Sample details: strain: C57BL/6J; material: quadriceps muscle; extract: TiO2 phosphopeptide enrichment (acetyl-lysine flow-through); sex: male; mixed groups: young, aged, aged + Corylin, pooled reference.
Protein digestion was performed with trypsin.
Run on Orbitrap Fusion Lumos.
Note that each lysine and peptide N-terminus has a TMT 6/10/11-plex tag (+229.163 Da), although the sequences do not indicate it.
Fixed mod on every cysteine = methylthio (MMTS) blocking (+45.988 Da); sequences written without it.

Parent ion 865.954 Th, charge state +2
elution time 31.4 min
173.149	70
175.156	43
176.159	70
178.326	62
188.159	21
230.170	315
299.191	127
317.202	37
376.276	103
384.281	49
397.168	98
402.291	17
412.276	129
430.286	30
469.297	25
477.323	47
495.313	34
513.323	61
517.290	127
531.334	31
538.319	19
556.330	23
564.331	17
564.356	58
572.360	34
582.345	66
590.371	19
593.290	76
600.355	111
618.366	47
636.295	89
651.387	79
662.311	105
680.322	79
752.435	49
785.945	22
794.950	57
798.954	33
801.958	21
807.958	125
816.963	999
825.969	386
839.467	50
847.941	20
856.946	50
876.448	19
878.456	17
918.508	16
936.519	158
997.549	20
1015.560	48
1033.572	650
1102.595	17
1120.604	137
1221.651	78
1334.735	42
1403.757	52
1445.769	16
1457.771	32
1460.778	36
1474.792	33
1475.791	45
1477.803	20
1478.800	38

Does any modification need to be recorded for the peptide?
Yes, as follows: phosphorylation on S1.

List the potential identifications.
S[Phospho]ITSPPSTSSTK - 99%

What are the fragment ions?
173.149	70 ?
175.156	43 ?
176.159	70 ?
178.326	62 ?
188.159	21 ?
230.170	315 whole tag
299.191	127 ?
317.202	37 ?
376.276	103 y1
384.281	49 ?
397.168	98 b1
402.291	17 ?
412.276	129 b2-H3PO4
430.286	30 ?
469.297	25 ?
477.323	47 y2
495.313	34 ?
513.323	61 b3-H3PO4
517.290	127 y8++
531.334	31 ?
538.319	19 ?
556.330	23 ?
564.331	17 ?
564.356	58 y3
572.360	34 ?
582.345	66 ?
590.371	19 ?
593.290	76 b3-H2O
600.355	111 b4-H3PO4
618.366	47 ?
636.295	89 ?
651.387	79 y4
662.311	105 ?
680.322	79 b4-H2O
752.435	49 y5
785.945	22 ?
794.950	57 ?
798.954	33 ?
801.958	21 ?
807.958	125 ?
816.963	999 precursor-H3PO4++
825.969	386 ?
839.467	50 y6
847.941	20 ?
856.946	50 precursor-H2O++
876.448	19 ?
878.456	17 ?
918.508	16 y7-H2O
936.519	158 y7
997.549	20 ?
1015.560	48 y8-H2O
1033.572	650 y8
1102.595	17 y9-H2O
1120.604	137 y9
1221.651	78 y10
1334.735	42 y11
1403.757	52 ?
1445.769	16 ?
1457.771	32 ?
1460.778	36 ?
1474.792	33 ?
1475.791	45 ?
1477.803	20 ?
1478.800	38 ?

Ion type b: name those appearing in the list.
b1.

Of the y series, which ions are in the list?
y1, y2, y3, y4, y5, y6, y7, y8, y9, y10 and y11.